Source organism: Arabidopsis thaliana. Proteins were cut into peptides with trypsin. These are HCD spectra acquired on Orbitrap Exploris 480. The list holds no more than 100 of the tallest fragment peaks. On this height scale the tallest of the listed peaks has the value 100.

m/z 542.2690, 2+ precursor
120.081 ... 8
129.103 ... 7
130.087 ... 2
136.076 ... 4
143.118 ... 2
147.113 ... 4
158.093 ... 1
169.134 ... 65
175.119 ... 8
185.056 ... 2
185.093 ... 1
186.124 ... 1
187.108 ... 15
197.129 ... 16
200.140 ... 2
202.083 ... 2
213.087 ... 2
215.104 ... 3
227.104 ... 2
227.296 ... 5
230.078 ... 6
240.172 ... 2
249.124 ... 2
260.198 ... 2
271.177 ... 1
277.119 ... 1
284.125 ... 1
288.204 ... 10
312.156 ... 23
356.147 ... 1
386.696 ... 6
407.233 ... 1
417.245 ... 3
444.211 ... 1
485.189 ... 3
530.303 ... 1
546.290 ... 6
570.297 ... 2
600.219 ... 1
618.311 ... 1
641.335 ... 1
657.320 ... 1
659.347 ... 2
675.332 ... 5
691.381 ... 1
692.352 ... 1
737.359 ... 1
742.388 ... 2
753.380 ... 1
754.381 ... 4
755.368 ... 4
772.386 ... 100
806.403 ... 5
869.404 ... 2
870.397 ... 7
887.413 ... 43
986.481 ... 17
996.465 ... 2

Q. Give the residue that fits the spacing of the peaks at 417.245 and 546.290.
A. The separation is 129.045, consistent with glutamate (E) at residue mass 129.043.

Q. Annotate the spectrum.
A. 158.093 [y1-NH3]; 169.134 [a2]; 175.119 [y1]; 185.093 [int DP-CO]; 187.108 [int VD-CO]; 197.129 [b2]; 213.087 [int DP]; 215.104 [int VD]; 227.104 [int PE]; 271.177 [y2-NH3]; 288.204 [y2]; 312.156 [b3]; 356.147 [int PEE]; 386.696 [y6²⁺]; 417.245 [y3]; 444.211 [y7²⁺]; 485.189 [int PEEE]; 546.290 [y4]; 657.320 [y5-H2O]; 675.332 [y5]; 754.381 [y6-H2O]; 772.386 [y6]; 869.404 [y7-H2O]; 887.413 [y7]; 986.481 [y8]

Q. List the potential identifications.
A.
  PVDPEEELR (confident)

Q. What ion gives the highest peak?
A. It is y6 at m/z 772.386: the last 6 residues (PEEELR), charge 1+.

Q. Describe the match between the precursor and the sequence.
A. The theoretical value, m/z 542.2695, yields a relative error of -0.9 ppm.

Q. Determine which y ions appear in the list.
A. y1, y2, y3, y4, y5, y6, y7 and y8.